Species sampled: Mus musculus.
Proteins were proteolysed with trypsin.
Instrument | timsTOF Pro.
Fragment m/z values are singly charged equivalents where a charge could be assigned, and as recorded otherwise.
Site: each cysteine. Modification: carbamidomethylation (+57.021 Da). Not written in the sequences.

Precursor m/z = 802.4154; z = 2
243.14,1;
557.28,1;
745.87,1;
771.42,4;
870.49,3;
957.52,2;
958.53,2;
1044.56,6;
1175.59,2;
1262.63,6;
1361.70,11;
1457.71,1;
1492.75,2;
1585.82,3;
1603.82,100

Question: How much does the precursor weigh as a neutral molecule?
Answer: Taking the proton mass 1.00728 off the m/z and then multiplying by 2 gives 1602.816 Da.

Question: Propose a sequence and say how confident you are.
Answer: IEVSMSSVK[+86.0368]CLHK
Assignment confidence: strong

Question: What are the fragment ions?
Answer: 1603.82 prec, 1361.70 y11, 1262.63 y10, 1044.56 y8, 771.42 y5, 870.49 y6, 1175.59 y9, 958.53 y7 13C, 957.52 y7, 745.87 y12++, 557.28 y4, 1457.71 b12, 243.14 b2